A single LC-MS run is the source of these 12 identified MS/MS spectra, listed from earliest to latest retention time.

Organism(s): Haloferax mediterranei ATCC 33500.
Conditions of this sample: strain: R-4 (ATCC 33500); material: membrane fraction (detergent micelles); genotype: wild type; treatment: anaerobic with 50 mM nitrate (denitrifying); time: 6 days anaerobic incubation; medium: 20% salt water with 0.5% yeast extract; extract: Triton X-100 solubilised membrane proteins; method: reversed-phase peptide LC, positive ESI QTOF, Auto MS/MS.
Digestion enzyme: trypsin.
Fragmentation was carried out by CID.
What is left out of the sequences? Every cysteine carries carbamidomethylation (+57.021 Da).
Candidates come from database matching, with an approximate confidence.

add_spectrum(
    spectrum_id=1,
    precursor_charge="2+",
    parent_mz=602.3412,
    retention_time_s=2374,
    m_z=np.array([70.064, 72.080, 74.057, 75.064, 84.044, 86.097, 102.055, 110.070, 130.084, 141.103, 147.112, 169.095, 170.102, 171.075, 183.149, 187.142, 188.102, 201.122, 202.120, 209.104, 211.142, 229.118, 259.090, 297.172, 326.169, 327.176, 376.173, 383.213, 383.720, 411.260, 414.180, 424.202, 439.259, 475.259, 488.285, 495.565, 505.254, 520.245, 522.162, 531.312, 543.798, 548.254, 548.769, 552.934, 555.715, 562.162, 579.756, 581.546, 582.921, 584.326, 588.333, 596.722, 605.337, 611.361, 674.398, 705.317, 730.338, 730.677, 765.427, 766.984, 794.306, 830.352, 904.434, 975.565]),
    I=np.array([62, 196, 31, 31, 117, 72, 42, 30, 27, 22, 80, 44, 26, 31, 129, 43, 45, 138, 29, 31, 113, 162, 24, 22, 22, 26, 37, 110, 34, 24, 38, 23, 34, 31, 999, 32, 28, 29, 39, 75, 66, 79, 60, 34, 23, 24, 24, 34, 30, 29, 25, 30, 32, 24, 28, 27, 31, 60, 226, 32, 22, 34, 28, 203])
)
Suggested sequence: VEPLPHADVVK (almost certain)
Calculated mass: 1202.6659 Da; Share of listed intensity explained: 68%; Bonds covered: 5 of 10; Taxon: Haloferax mediterranei; Measured neutral mass: 1202.668 Da; Residues whose order the peaks leave open: V1-E2, P5-H6, A7-V10
Assigned peaks:
- imm(P), 70.064
- imm(V), 72.080
- imm(E-H2O), 84.044
- imm(L/I), 86.097
- imm(E), 102.055
- imm(H), 110.070
- y1-NH3, 130.084
- y1, 147.112
- internal PL-CO, 183.149
- a2, 201.122
- internal HA, 209.104
- internal PL, 211.142
- b2, 229.118
- b3, 326.169
- y7 2+, 383.213
- a4, 411.260
- b4, 439.259
- y9 2+, 488.285
- y5, 531.312
- y10-H2O 2+, 543.798
- y7, 765.427
- y9, 975.565

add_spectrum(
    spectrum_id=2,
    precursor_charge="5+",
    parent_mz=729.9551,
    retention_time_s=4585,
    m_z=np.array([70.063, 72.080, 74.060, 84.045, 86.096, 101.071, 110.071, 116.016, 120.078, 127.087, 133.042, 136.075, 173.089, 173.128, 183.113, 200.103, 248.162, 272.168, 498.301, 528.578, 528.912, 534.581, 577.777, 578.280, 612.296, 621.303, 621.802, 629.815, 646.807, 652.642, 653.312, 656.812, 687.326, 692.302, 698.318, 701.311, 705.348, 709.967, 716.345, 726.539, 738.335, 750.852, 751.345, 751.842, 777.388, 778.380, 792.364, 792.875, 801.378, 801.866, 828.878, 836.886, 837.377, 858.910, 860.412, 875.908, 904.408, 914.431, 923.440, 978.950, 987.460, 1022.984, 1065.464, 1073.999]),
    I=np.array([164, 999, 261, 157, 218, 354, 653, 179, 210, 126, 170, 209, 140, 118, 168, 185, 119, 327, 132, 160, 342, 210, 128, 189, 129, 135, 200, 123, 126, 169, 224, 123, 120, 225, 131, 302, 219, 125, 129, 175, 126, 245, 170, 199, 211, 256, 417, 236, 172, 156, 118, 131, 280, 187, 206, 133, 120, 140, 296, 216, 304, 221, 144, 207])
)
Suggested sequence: LRDEAGFDHLSCVTAQEYEDRYESIYHLTK (highly likely)
Calculated mass: 3644.6842 Da; Share of listed intensity explained: 60%; Bonds covered: 13 of 29; Taxon: Haloferax mediterranei; Measured neutral mass: 3644.739 Da; Residues whose order the peaks leave open: L1-D8, H9-L10, E19-Y26, H27-L28
Assigned peaks:
- imm(V), 72.080
- y1 2+, 74.060
- imm(E-H2O), 84.045
- imm(L/I), 86.096
- imm(Q), 101.071
- imm(H), 110.071
- imm(F), 120.078
- b2-NH3 2+, 127.087
- imm(C(cam)), 133.042
- imm(Y), 136.075
- internal AQ, 200.103
- y2, 248.162
- y4, 498.301
- b14 3+, 534.581
- b10 2+, 577.777
- b11-H2O 2+, 612.296
- b11 2+, 621.303
- b11 2+ 13C, 621.802
- b12-H2O 2+, 692.302
- b18 3+, 698.318
- b12 2+, 701.311
- precursor-NH3 5+, 726.539
- b13 2+, 750.852
- y12 2+, 777.388
- b14-H2O 2+, 792.364
- b14 2+, 801.378
- b15 2+, 836.886
- y13 2+, 858.910
- b8, 904.408
- y14-H2O 2+, 914.431
- y14 2+, 923.440
- y15-NH3 2+, 978.950
- y15 2+, 987.460
- y16 2+, 1022.984

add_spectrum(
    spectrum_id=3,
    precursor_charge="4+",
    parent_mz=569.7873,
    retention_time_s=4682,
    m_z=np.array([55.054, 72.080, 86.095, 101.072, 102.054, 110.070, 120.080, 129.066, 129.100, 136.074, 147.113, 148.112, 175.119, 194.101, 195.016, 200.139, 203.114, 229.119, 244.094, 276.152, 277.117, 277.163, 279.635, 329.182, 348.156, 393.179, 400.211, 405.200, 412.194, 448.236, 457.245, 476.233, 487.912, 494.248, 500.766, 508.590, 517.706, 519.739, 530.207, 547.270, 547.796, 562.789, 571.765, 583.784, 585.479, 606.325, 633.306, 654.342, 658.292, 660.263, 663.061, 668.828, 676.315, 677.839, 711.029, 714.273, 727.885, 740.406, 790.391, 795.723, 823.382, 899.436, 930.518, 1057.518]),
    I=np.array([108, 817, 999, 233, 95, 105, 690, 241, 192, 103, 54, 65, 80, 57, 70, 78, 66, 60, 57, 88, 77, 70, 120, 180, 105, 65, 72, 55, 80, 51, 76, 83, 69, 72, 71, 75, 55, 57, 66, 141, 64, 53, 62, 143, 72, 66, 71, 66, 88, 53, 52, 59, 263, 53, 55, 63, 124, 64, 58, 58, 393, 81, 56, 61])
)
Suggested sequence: GADIVYHAAGATGLGVFEAAEEK (highly likely)
Calculated mass: 2275.1121 Da; Share of listed intensity explained: 64%; Bonds covered: 10 of 22; Taxon: Haloferax mediterranei; Measured neutral mass: 2275.120 Da; Residues whose order the peaks leave open: G1-A2, I4-G15
Assigned peaks:
- imm(V), 72.080
- imm(L/I), 86.095
- a2, 101.072
- imm(E), 102.054
- imm(H), 110.070
- imm(F), 120.080
- b2, 129.066
- imm(Y), 136.074
- y1, 147.113
- internal DI, 229.119
- b3, 244.094
- y2, 276.152
- internal FE, 277.117
- internal TGLG, 329.182
- internal FEA, 348.156
- y3, 405.200
- y7 2+, 412.194
- y4, 476.233
- y5, 547.270
- b13-H2O 2+, 583.784
- b15-H2O 2+, 668.828
- y6, 676.315
- b15 2+, 677.839
- y7, 823.382

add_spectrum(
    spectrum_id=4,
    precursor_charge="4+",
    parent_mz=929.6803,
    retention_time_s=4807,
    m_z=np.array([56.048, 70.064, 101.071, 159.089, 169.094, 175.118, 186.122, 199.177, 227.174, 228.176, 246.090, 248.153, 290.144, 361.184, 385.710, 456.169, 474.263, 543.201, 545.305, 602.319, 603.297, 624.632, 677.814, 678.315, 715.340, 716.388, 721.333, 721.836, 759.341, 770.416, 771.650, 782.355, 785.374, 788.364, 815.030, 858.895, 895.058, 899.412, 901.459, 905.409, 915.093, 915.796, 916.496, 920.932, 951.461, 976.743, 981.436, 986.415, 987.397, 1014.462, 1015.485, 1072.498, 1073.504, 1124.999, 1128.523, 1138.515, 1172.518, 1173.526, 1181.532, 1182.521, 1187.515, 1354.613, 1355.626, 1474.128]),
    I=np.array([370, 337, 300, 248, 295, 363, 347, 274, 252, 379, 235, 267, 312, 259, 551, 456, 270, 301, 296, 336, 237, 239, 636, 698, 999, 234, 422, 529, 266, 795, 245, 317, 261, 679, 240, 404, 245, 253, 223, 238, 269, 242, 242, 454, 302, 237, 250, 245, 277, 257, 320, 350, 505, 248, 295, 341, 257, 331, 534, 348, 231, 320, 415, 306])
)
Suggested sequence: NVTHNGCGHILHDLFWQNMSPEGGDEPAGALADR (highly likely)
Calculated mass: 3714.6692 Da; Share of listed intensity explained: 49%; Bonds covered: 13 of 33; Measured neutral mass: 3714.692 Da; Residues whose order the peaks leave open: N1-W16, P21-E22, G23-E26, P27-A28
Assigned peaks:
- imm(P), 70.064
- imm(Q), 101.071
- imm(W), 159.089
- y1, 175.118
- a2, 186.122
- y2, 290.144
- y3, 361.184
- y8 2+, 385.710
- internal PEGGD, 456.169
- y4, 474.263
- y5, 545.305
- y6, 602.319
- y14 2+, 677.814
- y14 2+ 13C, 678.315
- b18 3+, 715.340
- y15 2+, 721.333
- y15 2+ 13C, 721.836
- y8, 770.416
- b16 2+, 951.461
- b17 2+, 1015.485
- b18 2+, 1072.498
- y12, 1128.523
- b20-H2O 2+, 1172.518
- b20 2+, 1181.532
- y14, 1354.613
- y14 13C, 1355.626

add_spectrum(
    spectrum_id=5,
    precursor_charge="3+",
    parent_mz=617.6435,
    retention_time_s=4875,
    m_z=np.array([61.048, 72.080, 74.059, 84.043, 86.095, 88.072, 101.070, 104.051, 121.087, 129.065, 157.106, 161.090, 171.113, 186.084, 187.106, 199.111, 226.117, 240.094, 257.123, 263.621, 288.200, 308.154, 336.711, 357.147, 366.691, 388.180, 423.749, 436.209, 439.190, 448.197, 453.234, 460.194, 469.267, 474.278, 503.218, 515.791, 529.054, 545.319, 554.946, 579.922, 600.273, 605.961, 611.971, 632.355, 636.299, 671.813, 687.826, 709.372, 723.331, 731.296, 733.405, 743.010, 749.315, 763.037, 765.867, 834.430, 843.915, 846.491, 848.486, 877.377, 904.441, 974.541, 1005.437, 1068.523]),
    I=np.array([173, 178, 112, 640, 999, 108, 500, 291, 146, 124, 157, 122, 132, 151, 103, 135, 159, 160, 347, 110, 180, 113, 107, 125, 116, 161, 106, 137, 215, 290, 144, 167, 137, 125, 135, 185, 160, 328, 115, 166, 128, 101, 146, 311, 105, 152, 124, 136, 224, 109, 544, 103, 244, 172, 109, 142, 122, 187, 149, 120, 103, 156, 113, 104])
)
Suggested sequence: TPSSSTGMQQLTSAWLR (almost certain)
Calculated mass: 1849.8992 Da; Share of listed intensity explained: 42%; Bonds covered: 9 of 16; Taxon: Haloferax mediterranei; Measured neutral mass: 1849.909 Da; Residues whose order the peaks leave open: T1-P2, S3-M8, L16-R17
Assigned peaks:
- a1, 74.059
- imm(L/I), 86.095
- imm(Q), 101.070
- imm(M), 104.051
- a2, 171.113
- b2, 199.111
- y2, 288.200
- y7 2+, 423.749
- y3, 474.278
- y4, 545.319
- b7-H2O, 600.273
- precursor-NH3 3+, 611.971
- y5, 632.355
- b8-H2O, 731.296
- y6, 733.405
- b8, 749.315
- y7, 846.491
- b9, 877.377
- y8, 974.541
- b10, 1005.437

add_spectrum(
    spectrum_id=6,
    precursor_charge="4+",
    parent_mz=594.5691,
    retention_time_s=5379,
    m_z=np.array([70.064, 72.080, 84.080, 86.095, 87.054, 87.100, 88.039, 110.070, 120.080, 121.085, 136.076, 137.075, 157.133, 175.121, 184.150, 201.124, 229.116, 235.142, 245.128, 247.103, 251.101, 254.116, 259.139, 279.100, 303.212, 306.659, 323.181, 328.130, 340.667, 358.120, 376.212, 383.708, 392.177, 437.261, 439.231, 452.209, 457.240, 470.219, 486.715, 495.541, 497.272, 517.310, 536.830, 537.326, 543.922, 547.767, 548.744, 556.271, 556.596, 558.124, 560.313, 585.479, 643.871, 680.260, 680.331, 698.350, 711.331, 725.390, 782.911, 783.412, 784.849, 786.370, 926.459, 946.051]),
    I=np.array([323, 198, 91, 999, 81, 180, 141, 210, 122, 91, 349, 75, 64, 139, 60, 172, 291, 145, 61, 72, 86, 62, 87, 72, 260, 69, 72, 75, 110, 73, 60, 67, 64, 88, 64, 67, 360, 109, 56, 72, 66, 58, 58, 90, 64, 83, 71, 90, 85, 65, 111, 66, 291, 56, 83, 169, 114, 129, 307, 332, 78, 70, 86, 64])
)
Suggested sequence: NDKVPGSLDYVDLSLELVDKR (highly likely)
Calculated mass: 2374.2380 Da; Share of listed intensity explained: 60%; Bonds covered: 9 of 20; Taxon: Haloferax mediterranei; Measured neutral mass: 2374.247 Da; Residues whose order the peaks leave open: N1-V4, P5-S7, V11-D12, L13-L17, V18-D19
Assigned peaks:
- imm(P), 70.064
- imm(V), 72.080
- imm(K-NH3), 84.080
- imm(L/I), 86.095
- a1, 87.054
- imm(L/I) 13C, 87.100
- imm(D), 88.039
- imm(Y), 136.076
- y1, 175.121
- internal SL, 201.124
- internal DY-CO, 251.101
- internal DY, 279.100
- y2, 303.212
- b7-H2O 2+, 340.667
- b4-H2O, 439.231
- b4, 457.240
- y4, 517.310
- y9 2+, 536.830
- y11 2+, 643.871
- b7-H2O, 680.331
- b7, 698.350
- y12 2+, 725.390
- y13 2+, 782.911
- y13 2+ 13C, 783.412
- b9, 926.459

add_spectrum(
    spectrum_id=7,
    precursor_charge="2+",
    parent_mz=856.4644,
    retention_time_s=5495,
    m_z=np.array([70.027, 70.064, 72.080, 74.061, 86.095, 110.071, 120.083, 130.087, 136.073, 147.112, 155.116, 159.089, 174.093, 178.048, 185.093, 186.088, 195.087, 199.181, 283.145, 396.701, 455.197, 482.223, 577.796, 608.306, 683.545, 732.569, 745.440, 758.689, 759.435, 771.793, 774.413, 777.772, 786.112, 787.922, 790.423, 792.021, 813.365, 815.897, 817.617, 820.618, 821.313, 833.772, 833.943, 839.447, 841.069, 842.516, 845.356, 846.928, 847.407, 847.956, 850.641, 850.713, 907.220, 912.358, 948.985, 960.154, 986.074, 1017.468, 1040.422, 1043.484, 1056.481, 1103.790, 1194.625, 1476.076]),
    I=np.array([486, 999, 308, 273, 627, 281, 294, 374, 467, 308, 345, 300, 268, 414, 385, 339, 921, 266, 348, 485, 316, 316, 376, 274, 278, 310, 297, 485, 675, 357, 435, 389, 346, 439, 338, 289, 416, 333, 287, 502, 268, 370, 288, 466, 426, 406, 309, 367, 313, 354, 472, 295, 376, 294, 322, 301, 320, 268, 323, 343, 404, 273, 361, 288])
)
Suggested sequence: HGPLLNLFQIEMTAK (highly likely)
Calculated mass: 1710.9127 Da; Share of listed intensity explained: 27%; Bonds covered: 5 of 14; Taxon: Haloferax mediterranei; Measured neutral mass: 1710.914 Da; Residues whose order the peaks leave open: P3-L5, N6-L7, F8-A14
Assigned peaks:
- imm(P), 70.064
- imm(T), 74.061
- imm(L/I), 86.095
- imm(H), 110.071
- imm(F), 120.083
- y1-NH3, 130.087
- y1, 147.112
- b2, 195.087
- b7, 745.440
- y13 2+, 759.435
- b14-H2O 2+, 774.413
- y14 2+, 787.922
- precursor-NH3 2+, 847.956
- y10, 1194.625

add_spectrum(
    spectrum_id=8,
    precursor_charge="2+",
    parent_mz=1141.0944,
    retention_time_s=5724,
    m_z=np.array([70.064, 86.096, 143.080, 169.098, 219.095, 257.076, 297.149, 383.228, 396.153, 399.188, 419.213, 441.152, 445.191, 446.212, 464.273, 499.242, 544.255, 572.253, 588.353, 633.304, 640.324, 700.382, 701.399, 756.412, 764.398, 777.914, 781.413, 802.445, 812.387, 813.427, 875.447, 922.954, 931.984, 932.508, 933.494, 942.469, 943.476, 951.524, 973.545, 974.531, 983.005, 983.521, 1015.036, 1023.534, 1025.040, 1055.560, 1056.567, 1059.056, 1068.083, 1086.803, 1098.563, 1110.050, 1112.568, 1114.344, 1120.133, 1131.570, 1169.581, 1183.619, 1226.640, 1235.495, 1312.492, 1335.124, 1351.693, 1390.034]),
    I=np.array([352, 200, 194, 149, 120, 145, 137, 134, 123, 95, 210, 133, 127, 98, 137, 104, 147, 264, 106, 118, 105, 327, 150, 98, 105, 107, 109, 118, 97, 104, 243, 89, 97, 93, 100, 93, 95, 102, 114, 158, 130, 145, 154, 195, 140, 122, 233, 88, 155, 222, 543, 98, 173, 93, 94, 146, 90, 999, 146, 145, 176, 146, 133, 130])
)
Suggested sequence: VDDELKELLGAPAETPALTVAE (highly likely)
Calculated mass: 2280.1737 Da; Share of listed intensity explained: 53%; Bonds covered: 10 of 21; Taxon: Haloferax mediterranei; Measured neutral mass: 2280.174 Da; Residues whose order the peaks leave open: V1-L5, K6-L8, P12-A13, E14-T15, P16-A17, T19-V20, A21-E22
Assigned peaks:
- imm(P), 70.064
- imm(L/I), 86.096
- internal AP, 169.098
- y2, 219.095
- internal TPAL, 383.228
- internal PAET, 399.188
- y4, 419.213
- b4-H2O, 441.152
- a5, 544.255
- b5, 572.253
- y7, 700.382
- b17 2+, 875.447
- b18 2+, 931.984
- b8, 942.469
- b8 13C, 943.476
- y10-H2O, 983.521
- b20-NH3 2+, 1023.534
- y20-H2O 2+, 1025.040
- b9, 1055.560
- b21-NH3 2+, 1059.056
- y11, 1098.563
- b10, 1112.568
- y12, 1169.581
- b11, 1183.619
- y13, 1226.640
- b13, 1351.693

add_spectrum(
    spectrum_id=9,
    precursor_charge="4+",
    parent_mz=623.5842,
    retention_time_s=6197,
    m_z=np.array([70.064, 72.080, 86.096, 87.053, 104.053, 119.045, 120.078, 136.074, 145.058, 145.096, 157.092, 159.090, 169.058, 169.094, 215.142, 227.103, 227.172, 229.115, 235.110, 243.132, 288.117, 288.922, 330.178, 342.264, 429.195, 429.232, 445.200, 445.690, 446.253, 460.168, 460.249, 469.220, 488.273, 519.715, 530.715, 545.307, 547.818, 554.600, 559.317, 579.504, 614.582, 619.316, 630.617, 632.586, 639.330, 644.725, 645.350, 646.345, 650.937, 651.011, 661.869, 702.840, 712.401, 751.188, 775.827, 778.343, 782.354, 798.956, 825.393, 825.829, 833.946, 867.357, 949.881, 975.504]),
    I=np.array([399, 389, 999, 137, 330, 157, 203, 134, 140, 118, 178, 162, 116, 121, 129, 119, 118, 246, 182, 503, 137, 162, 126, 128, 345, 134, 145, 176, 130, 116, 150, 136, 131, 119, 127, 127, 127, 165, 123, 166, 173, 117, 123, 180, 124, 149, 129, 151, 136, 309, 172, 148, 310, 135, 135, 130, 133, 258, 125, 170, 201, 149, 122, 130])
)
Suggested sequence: LEGELPEGATATDLVLHVTEQLR (highly likely)
Calculated mass: 2490.2966 Da; Share of listed intensity explained: 39%; Bonds covered: 10 of 22; Taxon: Haloferax mediterranei; Measured neutral mass: 2490.308 Da; Residues whose order the peaks leave open: L1-E2, G3-E4, E7-G8, A9-A11, D13-L14, V15-V18, E20-R23
Assigned peaks:
- imm(P), 70.064
- imm(V), 72.080
- imm(L/I), 86.096
- a2, 215.142
- b2, 243.132
- internal ATD, 288.117
- b4, 429.195
- internal TDLV, 429.232
- y4, 545.307
- y9 2+, 547.818
- precursor-NH3 4+, 619.316
- b6, 639.330
- y5, 646.345
- y11 2+, 661.869
- y12 2+, 712.401
- b8, 825.393
- y15 2+, 833.946
- y18 2+, 975.504

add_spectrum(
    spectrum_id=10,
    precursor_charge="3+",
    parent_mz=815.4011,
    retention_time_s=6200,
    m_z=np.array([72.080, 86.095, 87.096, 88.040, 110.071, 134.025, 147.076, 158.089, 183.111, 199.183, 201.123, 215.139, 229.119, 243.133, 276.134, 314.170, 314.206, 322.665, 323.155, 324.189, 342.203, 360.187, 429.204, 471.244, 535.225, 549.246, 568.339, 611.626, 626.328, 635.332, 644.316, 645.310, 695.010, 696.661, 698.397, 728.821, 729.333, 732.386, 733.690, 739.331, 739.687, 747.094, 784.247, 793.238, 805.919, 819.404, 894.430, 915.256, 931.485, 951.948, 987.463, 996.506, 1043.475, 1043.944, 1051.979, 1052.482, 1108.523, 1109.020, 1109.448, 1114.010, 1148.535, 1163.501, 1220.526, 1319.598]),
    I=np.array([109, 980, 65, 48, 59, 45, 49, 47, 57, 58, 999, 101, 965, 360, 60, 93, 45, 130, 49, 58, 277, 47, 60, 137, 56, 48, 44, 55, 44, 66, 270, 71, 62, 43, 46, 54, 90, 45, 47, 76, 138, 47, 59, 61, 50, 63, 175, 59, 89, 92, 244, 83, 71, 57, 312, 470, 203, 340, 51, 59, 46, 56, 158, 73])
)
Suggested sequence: DIIEADAFIHVGEDFQPWADR (highly likely)
Calculated mass: 2443.1444 Da; Share of listed intensity explained: 76%; Bonds covered: 9 of 20; Taxon: Haloferax mediterranei; Measured neutral mass: 2443.181 Da; Residues whose order the peaks leave open: D1-I2, A7-H10, E13-Q16, P17-R21
Assigned peaks:
- imm(V), 72.080
- imm(L/I), 86.095
- a1, 88.040
- imm(H), 110.071
- a2, 201.123
- internal IE-CO, 215.139
- b2, 229.119
- internal IE, 243.133
- internal FQ, 276.134
- internal IEA, 314.170
- a3, 314.206
- y5 2+, 322.665
- b3-H2O, 324.189
- b3, 342.203
- b4, 471.244
- y5, 644.316
- y15 2+, 894.430
- y16 2+, 951.948
- y17 2+, 987.463
- y18-NH3 2+, 1043.475
- y18 2+, 1051.979
- y18 2+ 13C, 1052.482
- y19 2+, 1108.523
- y19 2+ 13C, 1109.020
- y9, 1163.501
- y10, 1220.526
- y11, 1319.598

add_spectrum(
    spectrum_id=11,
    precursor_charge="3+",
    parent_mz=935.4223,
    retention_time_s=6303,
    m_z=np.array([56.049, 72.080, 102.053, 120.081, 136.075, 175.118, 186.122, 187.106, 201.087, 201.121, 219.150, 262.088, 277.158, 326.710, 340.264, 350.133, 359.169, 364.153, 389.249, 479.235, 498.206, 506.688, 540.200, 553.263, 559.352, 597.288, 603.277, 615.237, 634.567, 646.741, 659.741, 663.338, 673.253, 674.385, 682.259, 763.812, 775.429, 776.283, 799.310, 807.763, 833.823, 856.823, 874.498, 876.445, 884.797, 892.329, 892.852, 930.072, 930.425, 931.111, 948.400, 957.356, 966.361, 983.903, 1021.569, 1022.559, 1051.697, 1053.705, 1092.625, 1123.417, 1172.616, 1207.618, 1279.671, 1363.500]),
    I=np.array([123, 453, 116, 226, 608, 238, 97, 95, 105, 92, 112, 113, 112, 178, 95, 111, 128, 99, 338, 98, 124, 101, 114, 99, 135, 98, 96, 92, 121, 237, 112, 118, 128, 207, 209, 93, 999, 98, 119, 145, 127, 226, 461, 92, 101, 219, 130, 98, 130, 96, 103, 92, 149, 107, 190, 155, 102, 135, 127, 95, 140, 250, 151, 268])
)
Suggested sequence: AEM[+15.9949]DETHEAFDAYADAFVTDVATLR (almost certain)
Calculated mass: 2803.2283 Da; Share of listed intensity explained: 56%; Bonds covered: 12 of 24; Taxon: Haloferax mediterranei; Measured neutral mass: 2803.245 Da; Residues whose order the peaks leave open: A1-E2, M3-D11, Y13-A14, V21-A22, T23-L24
Assigned peaks:
- imm(V), 72.080
- imm(F), 120.081
- imm(Y), 136.075
- y1, 175.118
- y3-H2O 2+, 186.122
- b2, 201.087
- internal VT, 201.121
- internal DAY, 350.133
- y3, 389.249
- b9-H2O 2+, 506.688
- y5, 559.352
- b11 2+, 646.741
- b12-H2O 2+, 673.253
- y6, 674.385
- b12 2+, 682.259
- y7, 775.429
- b14 2+, 799.310
- b15 2+, 856.823
- y8, 874.498
- b16 2+, 892.329
- y9, 1021.569
- y11, 1207.618
- b12, 1363.500

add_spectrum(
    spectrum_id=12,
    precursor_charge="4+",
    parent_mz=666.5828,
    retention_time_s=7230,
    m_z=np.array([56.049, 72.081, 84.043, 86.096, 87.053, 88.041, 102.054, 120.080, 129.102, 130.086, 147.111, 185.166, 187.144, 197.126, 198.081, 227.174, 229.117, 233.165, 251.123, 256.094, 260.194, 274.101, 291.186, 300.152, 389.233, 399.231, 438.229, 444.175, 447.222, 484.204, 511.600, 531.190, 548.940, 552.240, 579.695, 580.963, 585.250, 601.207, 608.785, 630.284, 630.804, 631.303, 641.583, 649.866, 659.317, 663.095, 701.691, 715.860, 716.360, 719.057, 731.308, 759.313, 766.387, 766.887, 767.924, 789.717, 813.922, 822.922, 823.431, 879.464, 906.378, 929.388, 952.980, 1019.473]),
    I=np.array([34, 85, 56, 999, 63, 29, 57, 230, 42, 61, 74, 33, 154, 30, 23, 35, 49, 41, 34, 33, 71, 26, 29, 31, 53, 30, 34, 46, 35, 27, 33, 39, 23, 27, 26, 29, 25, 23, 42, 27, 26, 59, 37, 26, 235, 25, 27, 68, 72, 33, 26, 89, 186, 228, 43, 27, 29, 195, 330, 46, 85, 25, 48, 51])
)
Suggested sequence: LDASDAGEFLITLGEQLRDDDELK (almost certain)
Calculated mass: 2662.2974 Da; Share of listed intensity explained: 66%; Bonds covered: 13 of 23; Measured neutral mass: 2662.302 Da; Residues whose order the peaks leave open: L1-D2, S4-G7, E15-D21
Assigned peaks:
- imm(E-H2O), 84.043
- imm(L/I), 86.096
- imm(E), 102.054
- imm(F), 120.080
- y1-H2O, 129.102
- y1-NH3, 130.086
- y1, 147.111
- internal LI, 227.174
- b2, 229.117
- internal DAS-H2O, 256.094
- y2, 260.194
- internal DAS, 274.101
- b3, 300.152
- y3, 389.233
- internal GEFL, 447.222
- b5-H2O, 484.204
- b7, 630.284
- y10 2+, 630.804
- y11 2+, 659.317
- y12 2+, 715.860
- y12 2+ 13C, 716.360
- b8, 759.313
- y13 2+, 766.387
- y13 2+ 13C, 766.887
- y14-H2O 2+, 813.922
- y14 2+, 822.922
- y15 2+, 879.464
- b9, 906.378
- b10, 1019.473